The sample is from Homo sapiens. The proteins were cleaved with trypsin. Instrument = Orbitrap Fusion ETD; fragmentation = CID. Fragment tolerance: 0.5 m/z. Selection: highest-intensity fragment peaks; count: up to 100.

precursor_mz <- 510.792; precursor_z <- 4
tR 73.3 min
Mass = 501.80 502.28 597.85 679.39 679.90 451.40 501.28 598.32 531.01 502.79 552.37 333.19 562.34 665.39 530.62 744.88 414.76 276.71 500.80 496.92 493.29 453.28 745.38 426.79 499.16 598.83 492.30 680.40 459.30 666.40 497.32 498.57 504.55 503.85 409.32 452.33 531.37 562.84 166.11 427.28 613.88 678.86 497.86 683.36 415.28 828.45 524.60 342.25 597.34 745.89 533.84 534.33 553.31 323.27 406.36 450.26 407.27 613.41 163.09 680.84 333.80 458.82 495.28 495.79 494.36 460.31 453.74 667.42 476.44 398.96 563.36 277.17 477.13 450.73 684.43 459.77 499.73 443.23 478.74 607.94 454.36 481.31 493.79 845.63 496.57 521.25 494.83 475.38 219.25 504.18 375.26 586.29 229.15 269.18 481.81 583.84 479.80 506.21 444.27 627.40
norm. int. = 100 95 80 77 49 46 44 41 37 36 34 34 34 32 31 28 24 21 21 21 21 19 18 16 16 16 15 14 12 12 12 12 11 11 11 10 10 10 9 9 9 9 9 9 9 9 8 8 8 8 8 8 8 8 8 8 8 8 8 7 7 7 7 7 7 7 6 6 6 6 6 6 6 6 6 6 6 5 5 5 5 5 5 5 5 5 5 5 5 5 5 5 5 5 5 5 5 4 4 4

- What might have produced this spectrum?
  #1 [+304.2054]-K[+304.2054]DVDGAYMTK[+304.2054] | 99%

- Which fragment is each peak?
  y(2)++ 276.71, y(3)++ 342.25, b(2)++ 426.79, y(1) 451.40, y(1) isotope 452.33, y(5)++ 459.30, b(4)++ 533.84, y(2) 552.37, y(2) isotope 553.31, b(5)++ 562.34, b(6)++ 597.85, b(7)++ 679.39, y(3) 683.36, b(8)++ 744.88, y(4)-H2O 828.45

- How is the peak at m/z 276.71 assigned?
  mz=276.71; ion=y(2)++; description=the last 2 residues (TK), charge 2+

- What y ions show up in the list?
  y1, y2, y3 and y5.

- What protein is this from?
  Keratin, type II cytoskeletal 1 (KRT1, P04264), residues 289 to 298.